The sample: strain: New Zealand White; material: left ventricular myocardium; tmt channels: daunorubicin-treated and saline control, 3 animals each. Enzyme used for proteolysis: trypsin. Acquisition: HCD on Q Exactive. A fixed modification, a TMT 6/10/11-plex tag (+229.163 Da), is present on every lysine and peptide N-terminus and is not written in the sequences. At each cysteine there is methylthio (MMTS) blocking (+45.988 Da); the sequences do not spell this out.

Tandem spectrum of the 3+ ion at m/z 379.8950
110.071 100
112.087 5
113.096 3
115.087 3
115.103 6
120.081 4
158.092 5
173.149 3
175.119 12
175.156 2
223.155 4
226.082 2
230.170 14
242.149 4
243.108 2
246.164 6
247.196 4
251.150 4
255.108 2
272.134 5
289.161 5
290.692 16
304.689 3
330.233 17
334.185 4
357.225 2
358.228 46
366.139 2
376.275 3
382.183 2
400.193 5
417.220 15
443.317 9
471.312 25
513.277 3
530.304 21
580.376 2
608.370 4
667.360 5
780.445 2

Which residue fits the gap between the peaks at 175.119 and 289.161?
Observed difference: 114.042. Matching residue: asparagine (N). Residue mass: 114.043.

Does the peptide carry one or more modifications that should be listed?
No, none to report.

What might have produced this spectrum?
  QLHLQNR, probability 0.99

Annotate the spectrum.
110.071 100 Imm-H
112.087 5 Imm-R-NH3
113.096 3 ?
115.087 3 ?
115.103 6 ?
120.081 4 ?
158.092 5 y1-NH3
173.149 3 ?
175.119 12 y1
175.156 2 ?
223.155 4 internal-LH-CO
226.082 2 ?
230.170 14 whole tag
242.149 4 internal-LQ
243.108 2 internal-QN
246.164 6 ?
247.196 4 ?
251.150 4 internal-LH
255.108 2 ?
272.134 5 y2-NH3
289.161 5 y2
290.692 16 ?
304.689 3 b3^2
330.233 17 a1
334.185 4 y5^2
357.225 2 ?
358.228 46 b1
366.139 2 ?
376.275 3 ?
382.183 2 ?
400.193 5 y3-NH3
417.220 15 y3
443.317 9 a2
471.312 25 b2
513.277 3 y4-NH3
530.304 21 y4
580.376 2 a3
608.370 4 b3
667.360 5 y5
780.445 2 y6

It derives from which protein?
Syncoilin, intermediate filament protein (SYNC, G1SEE1), residues 378 to 384.

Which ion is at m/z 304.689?
The peak at m/z 304.689 is the ion b3^2, which here means the first 3 residues (QLH), charge 2+.